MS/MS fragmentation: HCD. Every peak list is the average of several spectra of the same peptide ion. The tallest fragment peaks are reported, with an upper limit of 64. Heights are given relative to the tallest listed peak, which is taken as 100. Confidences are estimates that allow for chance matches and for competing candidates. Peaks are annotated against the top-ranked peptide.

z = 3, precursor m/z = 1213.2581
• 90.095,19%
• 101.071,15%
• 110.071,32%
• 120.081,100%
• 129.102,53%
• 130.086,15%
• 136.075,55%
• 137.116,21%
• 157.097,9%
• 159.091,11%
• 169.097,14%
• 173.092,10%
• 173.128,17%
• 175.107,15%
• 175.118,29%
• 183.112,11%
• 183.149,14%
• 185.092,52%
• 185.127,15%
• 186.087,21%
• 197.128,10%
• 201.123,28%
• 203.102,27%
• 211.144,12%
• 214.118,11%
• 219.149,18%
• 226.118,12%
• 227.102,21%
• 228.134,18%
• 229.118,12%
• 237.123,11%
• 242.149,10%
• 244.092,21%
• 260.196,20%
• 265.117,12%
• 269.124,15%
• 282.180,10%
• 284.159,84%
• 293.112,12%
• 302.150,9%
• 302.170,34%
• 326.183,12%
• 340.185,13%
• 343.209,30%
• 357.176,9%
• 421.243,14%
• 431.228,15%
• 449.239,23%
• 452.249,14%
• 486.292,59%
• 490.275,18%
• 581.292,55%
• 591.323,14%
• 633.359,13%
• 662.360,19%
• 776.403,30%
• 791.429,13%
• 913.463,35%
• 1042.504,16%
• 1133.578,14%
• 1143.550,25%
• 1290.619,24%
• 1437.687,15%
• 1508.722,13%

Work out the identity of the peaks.
  175.118 y1 +R
  343.209 y3 +PA
  490.275 y4 +F
  591.323 y5 +T
  662.360 y6 +A
  776.403 y7 +N
  913.463 y8 +H
  1042.504 y9 +E
  1143.550 y10 +T
  1290.619 y11 +F
  1437.687 y12 +F
  1508.722 y13 +A
  203.102 b2 +TT
  302.170 b3 +V
  449.239 b4 +F
  791.429 b7 +VKD
  1133.578 b10 +LND
  326.183 y3-NH3
  185.092 b2-H2O
  284.159 b3-H2O
  431.228 b4-H2O
  175.107 a2
  421.243 a4
  169.097 int. PA
  173.092 int. AT
  173.128 int. TV-CO
  183.112 int. TV-H2O
  186.087 int. NA
  201.123 int. TV
  214.118 int. VN
  228.134 int. LN
  229.118 int. DL
  237.123 int. TY-CO
  265.117 int. TY
  293.112 int. YE
  110.071 Imm-H
  120.081 Imm-F
  136.075 Imm-Y

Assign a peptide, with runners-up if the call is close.
1. TTVFVKDLNDFATVNATYEAFFTEHNATFPAR 0.99

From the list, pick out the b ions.
b2, b3, b4, b7 and b10.

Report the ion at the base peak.
m/z: 120.081 | Ion: Imm-F | Description: the immonium ion of phenylalanine